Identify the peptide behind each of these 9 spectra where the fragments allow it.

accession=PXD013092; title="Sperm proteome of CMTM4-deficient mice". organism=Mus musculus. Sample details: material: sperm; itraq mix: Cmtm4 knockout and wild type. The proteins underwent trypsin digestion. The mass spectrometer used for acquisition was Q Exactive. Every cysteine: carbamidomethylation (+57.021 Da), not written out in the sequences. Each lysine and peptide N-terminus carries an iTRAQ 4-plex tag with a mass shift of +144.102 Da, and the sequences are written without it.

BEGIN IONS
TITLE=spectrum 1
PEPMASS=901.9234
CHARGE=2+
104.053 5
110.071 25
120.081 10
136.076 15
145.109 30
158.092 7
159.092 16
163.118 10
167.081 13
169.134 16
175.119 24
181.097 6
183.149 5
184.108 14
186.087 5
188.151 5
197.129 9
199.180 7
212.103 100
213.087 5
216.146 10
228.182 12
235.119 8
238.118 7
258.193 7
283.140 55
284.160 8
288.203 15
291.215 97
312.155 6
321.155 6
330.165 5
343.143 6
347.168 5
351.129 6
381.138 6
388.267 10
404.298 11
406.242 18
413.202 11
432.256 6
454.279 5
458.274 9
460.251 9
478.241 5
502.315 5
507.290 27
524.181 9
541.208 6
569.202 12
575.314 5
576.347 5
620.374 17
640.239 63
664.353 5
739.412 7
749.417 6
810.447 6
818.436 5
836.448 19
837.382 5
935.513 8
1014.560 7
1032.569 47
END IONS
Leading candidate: no confident match

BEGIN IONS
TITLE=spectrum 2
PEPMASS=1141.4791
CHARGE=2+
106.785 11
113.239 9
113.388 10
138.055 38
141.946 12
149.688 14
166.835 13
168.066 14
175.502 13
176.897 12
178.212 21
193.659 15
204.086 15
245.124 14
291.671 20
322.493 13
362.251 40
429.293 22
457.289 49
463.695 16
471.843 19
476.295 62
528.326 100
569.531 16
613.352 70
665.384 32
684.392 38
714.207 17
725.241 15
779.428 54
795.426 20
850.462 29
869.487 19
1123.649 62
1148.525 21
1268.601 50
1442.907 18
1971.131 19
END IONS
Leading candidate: not identified

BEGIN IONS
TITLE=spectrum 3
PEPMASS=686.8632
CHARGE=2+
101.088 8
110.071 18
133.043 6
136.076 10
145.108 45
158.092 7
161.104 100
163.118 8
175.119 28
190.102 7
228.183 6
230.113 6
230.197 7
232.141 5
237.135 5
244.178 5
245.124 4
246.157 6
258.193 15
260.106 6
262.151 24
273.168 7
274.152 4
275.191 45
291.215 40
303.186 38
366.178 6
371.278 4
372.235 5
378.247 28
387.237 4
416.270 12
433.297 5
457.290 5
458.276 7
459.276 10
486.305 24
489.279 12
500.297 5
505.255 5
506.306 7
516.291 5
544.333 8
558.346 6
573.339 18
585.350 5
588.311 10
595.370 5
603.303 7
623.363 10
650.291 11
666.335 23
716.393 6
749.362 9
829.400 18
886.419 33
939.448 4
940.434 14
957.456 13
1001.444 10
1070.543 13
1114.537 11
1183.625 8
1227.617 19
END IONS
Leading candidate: no reliable match

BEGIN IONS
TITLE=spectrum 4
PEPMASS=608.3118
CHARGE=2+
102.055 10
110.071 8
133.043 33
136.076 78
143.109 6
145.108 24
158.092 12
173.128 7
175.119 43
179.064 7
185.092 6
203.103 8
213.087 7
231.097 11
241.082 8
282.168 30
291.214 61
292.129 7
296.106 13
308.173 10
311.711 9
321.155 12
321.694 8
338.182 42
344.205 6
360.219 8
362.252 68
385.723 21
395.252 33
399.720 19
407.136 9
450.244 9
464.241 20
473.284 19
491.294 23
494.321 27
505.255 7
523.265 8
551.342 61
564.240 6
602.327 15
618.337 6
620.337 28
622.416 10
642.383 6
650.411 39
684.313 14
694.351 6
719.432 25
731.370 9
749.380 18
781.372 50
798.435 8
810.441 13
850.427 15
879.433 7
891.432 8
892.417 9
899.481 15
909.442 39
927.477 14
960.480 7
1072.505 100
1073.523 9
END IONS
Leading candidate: no peptide assigned

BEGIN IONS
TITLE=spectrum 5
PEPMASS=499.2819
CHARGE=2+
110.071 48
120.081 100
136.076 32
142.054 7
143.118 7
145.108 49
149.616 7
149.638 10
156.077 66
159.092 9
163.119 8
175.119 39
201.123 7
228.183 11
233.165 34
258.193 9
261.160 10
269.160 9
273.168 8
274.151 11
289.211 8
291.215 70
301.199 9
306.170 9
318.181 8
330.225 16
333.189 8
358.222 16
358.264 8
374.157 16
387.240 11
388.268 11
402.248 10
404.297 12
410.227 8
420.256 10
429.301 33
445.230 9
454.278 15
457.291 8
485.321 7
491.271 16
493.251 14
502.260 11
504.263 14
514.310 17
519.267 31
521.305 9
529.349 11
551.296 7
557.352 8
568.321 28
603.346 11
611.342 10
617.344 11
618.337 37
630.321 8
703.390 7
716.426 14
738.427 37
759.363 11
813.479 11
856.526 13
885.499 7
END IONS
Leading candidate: none found

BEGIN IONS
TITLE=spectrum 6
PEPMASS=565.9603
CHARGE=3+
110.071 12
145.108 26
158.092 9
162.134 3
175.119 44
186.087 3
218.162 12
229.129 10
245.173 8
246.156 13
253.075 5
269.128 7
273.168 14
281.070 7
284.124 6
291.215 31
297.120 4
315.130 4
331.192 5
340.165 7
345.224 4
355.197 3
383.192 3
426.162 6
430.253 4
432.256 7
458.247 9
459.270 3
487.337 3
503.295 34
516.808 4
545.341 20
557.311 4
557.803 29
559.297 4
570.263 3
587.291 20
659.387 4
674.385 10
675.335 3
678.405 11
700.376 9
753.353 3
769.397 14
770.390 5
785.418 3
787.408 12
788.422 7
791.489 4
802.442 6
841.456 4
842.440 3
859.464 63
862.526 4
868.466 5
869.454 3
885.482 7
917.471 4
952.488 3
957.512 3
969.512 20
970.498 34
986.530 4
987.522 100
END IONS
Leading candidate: unidentified

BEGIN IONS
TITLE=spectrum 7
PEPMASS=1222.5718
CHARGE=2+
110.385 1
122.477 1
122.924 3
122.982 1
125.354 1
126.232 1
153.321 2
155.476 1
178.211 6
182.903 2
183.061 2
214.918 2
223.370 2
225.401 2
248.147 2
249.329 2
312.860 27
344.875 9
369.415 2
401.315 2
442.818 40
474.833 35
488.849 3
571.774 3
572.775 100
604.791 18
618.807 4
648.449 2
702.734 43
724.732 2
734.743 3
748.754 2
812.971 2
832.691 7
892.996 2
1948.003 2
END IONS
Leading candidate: unidentified

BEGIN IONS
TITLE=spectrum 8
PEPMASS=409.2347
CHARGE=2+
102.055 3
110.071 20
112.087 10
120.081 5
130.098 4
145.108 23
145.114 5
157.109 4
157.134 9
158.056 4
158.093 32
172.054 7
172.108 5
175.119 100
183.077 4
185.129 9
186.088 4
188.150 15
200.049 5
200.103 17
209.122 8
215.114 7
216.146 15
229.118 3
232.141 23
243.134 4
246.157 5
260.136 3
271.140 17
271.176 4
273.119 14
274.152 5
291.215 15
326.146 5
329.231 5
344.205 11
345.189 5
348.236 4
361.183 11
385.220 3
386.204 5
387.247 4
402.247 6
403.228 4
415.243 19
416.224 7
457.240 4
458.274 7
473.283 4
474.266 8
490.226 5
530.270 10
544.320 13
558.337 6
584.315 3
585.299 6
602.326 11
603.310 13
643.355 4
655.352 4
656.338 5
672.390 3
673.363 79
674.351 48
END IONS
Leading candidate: AEAGAVR
Posterior probability: 0.25
Not ruled out: AGAVAER (prob. 0.10); AAEAVGR (prob. 0.10)
More than one peptide fits the precursor and some of the fragments.
Peak identities for the first candidate:
y1+	175.119
y4+	402.247
y5+	473.283
y6+	602.326
b1+	216.146
b2+	345.189
b3+	416.224
b6+	643.355
y1-H2O+	157.109
y1-NH3+	158.093
y4-NH3+	385.220
y6-H2O+	584.315
y6-NH3+	585.299
a1+	188.150
internal AGA	200.103
Imm-E	102.055
Imm-R-NH3	112.087
intact tag	145.108

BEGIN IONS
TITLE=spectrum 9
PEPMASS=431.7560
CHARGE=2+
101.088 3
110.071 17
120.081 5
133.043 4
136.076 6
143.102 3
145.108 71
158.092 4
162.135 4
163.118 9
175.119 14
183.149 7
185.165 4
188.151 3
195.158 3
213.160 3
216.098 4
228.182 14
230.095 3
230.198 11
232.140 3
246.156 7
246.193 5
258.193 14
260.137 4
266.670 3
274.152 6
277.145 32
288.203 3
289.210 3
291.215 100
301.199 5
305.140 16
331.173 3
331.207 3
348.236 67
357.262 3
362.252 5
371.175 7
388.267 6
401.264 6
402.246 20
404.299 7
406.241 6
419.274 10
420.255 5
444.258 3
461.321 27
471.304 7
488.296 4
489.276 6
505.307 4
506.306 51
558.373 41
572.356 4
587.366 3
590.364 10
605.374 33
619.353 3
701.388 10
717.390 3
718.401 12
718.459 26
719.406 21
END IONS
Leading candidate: not identified